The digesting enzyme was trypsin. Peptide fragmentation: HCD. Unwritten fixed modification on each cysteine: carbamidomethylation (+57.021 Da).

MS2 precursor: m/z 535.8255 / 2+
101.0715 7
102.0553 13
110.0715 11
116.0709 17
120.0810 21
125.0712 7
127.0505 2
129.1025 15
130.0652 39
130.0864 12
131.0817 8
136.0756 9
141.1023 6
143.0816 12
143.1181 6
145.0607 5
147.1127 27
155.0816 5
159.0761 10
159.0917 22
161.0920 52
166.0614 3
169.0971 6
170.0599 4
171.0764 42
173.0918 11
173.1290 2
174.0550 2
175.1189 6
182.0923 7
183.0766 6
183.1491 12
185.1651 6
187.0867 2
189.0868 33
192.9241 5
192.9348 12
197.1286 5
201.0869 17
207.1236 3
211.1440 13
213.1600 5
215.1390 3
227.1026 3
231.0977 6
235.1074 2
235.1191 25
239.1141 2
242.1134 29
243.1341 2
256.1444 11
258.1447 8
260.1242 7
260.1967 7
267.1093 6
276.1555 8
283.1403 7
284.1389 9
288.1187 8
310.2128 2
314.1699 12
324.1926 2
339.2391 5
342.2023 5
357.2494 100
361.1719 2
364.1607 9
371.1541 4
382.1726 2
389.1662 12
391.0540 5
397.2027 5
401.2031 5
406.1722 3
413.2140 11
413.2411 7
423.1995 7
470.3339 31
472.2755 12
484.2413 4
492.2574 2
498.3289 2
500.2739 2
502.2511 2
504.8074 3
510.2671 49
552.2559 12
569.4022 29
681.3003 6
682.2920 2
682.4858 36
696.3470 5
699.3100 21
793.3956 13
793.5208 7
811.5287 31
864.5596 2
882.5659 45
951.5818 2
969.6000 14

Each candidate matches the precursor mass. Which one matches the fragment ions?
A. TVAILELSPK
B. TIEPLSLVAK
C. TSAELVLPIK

Candidate C, TSAELVLPIK. b and y ions that find a matching peak: 3 for A, 3 for B and 13 for C.

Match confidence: 0.99
Annotated peaks: {"147.11": "y1", "260.20": "y2", "357.25": "y3", "470.33": "y4", "569.40": "y5", "682.49": "y6", "811.53": "y7", "882.57": "y8", "969.60": "y9", "189.09": "b2", "260.12": "b3", "389.17": "b4", "502.25": "b5", "129.10": "y1-H2O", "130.09": "y1-NH3", "339.24": "y3-H2O", "793.52": "y7-H2O", "864.56": "y8-H2O", "951.58": "y9-H2O", "171.08": "b2-H2O", "242.11": "b3-H2O", "371.15": "b4-H2O", "484.24": "b5-H2O", "161.09": "a2", "361.17": "a4", "131.08": "int. SA-CO", "159.08": "int. SA", "173.09": "int. AE-CO", "183.08": "int. AE-H2O", "183.15": "int. LP-CO", "185.17": "int. LV-CO", "201.09": "int. AE", "211.14": "int. LP", "213.16": "int. LV", "215.14": "int. EL-CO", "243.13": "int. EL", "288.12": "int. SAE", "310.21": "int. VLP", "314.17": "int. AEL", "324.19": "int. ELV-H2O", "342.20": "int. ELV", "401.20": "int. SAEL", "413.24": "int. AELV", "102.06": "immonium E"}